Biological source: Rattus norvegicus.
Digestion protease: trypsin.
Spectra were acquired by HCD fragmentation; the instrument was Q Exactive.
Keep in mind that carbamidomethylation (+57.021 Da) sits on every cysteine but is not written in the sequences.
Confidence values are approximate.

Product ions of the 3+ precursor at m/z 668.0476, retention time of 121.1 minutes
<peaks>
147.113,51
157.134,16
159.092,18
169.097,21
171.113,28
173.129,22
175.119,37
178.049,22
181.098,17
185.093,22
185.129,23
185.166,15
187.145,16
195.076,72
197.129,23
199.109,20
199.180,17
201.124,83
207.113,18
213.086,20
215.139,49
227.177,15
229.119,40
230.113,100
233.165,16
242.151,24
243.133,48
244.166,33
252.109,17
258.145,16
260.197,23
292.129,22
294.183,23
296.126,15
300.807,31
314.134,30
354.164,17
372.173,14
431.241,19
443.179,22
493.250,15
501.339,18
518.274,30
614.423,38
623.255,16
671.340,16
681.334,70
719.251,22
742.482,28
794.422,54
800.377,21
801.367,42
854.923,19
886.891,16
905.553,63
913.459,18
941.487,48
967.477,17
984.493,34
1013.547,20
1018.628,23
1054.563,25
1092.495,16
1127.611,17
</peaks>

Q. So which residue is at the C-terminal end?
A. Lysine, K.

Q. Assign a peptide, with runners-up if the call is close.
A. LENGKEELALYQIQLLK (high)

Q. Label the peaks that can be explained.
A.
y1	147.11
y2	260.20
y3^2	187.15
y4	501.34
y5	614.42
y6	742.48
y7	905.55
y8	1018.63
b2	243.13
b6	671.34
b7	800.38
b8	913.46
b9	984.49
b9-NH3	967.48
a2	215.14
internal-EEL-H2O	354.16
internal-EEL	372.17

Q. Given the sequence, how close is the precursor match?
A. Calc. m/z 668.0455, error +3.2 ppm.

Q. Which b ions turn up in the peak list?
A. b2, b6, b7, b8 and b9.

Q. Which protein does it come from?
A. Bifunctional coenzyme A synthase (Coasy, Q5XIA5), residues 302 to 318.

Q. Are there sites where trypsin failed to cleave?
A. The missed-cleavage count is 1, with no cut after K5.